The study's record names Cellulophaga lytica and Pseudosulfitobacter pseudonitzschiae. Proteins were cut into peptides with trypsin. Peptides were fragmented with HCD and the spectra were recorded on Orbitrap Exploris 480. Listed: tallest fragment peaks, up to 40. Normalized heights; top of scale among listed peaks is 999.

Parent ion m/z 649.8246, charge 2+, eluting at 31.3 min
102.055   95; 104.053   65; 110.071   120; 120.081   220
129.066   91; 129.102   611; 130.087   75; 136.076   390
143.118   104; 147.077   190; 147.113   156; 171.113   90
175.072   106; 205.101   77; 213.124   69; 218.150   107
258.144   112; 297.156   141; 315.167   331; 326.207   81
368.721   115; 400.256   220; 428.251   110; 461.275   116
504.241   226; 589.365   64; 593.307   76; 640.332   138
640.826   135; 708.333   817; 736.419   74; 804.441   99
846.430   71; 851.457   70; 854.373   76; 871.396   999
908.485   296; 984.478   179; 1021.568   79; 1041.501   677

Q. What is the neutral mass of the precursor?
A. From (m/z − 1.00728) × 2 we get 1297.635 Da.

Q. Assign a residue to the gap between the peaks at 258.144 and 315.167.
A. Subtraction gives 57.023, which matches the residue mass of glycine (G) (57.021).

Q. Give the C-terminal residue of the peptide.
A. K, lysine.

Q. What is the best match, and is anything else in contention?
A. SGIGLYGFGNDAK
Assignment confidence: 0.99

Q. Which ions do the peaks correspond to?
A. 120.081 [imm F] | 129.102 [y1-H2O] | 130.087 [y1-NH3] | 136.076 [imm Y] | 143.118 [int GI-CO] | 147.113 [y1] | 171.113 [int GI] | 218.150 [y2] | 258.144 [b3] | 297.156 [b4-H2O] | 315.167 [b4] | 400.256 [a5] | 428.251 [b5] | 504.241 [y5] | 708.333 [y7] | 854.373 [y8-NH3] | 871.396 [y8] | 984.478 [y9] | 1041.501 [y10]

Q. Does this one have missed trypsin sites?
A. There are none.